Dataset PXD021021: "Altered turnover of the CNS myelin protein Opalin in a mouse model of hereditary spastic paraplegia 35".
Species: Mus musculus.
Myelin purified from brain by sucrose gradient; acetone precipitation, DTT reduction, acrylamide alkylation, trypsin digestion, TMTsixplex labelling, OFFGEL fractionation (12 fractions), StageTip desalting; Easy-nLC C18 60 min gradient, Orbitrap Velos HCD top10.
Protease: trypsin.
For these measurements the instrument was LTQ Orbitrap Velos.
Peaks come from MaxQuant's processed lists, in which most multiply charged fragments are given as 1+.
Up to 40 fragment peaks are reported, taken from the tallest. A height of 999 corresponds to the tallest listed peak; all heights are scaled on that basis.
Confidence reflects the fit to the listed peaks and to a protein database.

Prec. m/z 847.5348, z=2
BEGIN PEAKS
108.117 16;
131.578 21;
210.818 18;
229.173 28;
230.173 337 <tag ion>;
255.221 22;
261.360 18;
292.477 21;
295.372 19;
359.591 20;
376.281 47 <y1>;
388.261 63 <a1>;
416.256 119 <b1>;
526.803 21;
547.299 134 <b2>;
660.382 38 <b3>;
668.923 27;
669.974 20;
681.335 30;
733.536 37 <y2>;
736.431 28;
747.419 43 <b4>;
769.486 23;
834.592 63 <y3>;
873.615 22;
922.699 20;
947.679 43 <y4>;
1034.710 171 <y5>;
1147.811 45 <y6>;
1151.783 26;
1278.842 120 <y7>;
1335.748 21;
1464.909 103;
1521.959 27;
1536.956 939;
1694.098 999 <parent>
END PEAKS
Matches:
1. (+229.16)-WMLSLTK(+229.16)K(+229.16) (almost certain)
Modified residues: a TMT 6/10/11-plex tag on the N-terminus, a TMT 6/10/11-plex tag on K7 and a TMT 6/10/11-plex tag on K8
Elemental formula: C71[13C]12H139N14[15N]3O17S
Theoretical neutral mass: 1693.0569 Da
Cleavages seen: 7 of 7
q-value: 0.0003
Protein match: 2',3'-cyclic-nucleotide 3'-phosphodiesterase (Cnp, P16330)
Protein positions: 379-386
Taxon: Mus musculus
Order taken from the database: none